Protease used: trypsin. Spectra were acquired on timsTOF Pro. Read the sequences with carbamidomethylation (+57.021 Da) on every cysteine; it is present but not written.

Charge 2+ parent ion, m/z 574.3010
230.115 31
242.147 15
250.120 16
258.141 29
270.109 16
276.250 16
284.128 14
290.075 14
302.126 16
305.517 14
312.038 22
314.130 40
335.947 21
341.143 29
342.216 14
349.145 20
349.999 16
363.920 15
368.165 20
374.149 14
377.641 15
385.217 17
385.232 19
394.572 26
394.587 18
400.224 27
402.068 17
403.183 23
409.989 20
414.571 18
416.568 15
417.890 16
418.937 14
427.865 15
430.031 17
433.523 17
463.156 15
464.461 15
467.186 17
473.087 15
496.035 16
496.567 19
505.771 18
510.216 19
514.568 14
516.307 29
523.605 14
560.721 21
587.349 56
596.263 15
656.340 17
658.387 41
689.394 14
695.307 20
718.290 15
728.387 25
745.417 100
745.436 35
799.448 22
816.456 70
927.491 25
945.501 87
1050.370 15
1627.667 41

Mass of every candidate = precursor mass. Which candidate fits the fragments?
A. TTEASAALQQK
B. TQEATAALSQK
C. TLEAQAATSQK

The peptide is TTEASAALQQK (A). Matched b and y ions by option: 7 for A, 1 for B and 0 for C.

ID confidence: firm
Fragment assignments:
- internal ASA, 230.115
- y2-NH3, 258.141
- b3-H2O, 314.130
- y3-H2O, 385.217
- y8-NH3(2+), 400.224
- b4, 403.183
- y4, 516.307
- y5, 587.349
- y6, 658.387
- y7-NH3, 728.387
- y7, 745.417
- y8, 816.456
- y9-H2O, 927.491
- y9, 945.501